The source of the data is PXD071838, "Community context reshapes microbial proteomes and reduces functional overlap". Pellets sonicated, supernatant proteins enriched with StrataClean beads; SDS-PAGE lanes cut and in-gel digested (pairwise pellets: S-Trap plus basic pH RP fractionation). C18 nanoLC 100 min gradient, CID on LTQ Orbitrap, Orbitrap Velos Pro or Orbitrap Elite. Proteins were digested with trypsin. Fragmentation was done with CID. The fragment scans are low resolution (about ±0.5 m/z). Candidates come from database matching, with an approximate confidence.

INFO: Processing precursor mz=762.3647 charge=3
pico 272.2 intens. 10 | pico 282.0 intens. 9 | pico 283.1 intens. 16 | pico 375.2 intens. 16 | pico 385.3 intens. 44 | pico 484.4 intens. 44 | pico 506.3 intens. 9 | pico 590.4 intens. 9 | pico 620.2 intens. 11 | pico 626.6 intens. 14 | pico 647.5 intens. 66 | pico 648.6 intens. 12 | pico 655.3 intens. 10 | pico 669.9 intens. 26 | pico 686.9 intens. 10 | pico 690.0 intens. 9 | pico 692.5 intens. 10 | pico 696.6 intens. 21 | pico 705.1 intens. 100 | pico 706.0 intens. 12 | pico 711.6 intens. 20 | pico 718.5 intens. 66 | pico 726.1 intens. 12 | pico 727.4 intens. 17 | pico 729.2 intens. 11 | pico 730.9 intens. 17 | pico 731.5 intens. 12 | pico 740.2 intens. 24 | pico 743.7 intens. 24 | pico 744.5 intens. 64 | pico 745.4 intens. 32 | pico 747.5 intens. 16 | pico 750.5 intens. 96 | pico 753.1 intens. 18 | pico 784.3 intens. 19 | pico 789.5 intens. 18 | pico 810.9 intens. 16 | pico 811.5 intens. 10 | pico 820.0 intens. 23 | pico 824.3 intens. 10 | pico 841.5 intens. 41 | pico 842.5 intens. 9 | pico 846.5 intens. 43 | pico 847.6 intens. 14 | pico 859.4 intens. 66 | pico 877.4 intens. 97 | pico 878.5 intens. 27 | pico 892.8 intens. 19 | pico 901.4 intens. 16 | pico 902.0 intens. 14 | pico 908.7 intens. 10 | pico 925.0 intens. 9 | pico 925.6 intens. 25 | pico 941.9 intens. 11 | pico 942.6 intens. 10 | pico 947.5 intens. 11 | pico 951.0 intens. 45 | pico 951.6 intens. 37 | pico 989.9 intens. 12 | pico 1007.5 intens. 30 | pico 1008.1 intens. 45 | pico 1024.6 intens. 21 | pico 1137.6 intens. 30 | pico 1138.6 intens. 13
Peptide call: SSGGGGGGSSSVPYNSTGAAYVIPR - firm, 99%
PTMs: none
Elemental formula: C96H149N29O36
Monoisotopic mass: 2284.0720 Da
Matched intensity: 57%
Bond coverage: 12 of 24
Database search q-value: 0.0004
Protein's organism: Butyrivibrio fibrisolvens
Precursor neutral mass: 2284.072 Da
Residues whose order the peaks leave open: S1-S9, S10-V12, P13-Y14, P24-R25
Fragment assignments:
  705.1 y13^2+
  877.4 b12
  859.4 b12-H2O
  647.5 y5
  718.5 y6
  951.0 b22^2+
  385.3 y3
  484.4 y4
  846.5 y8
  841.5 y16^2+
  1007.5 b23^2+
  1137.6 b14
  878.5 b12 isotope
  669.9 b16^2+
  820.0 b20^2+
  711.6 b17-H2O^2+
  784.3 b19^2+
  789.5 y7
  901.4 b21^2+
  375.2 a6
  810.9 b20-H2O^2+
  847.6 y8 isotope
  626.6 b15^2+
  1138.6 b14 isotope
  648.6 y5 isotope
  941.9 y19^2+ or b22-H2O^2+
  947.5 y9
  272.2 y2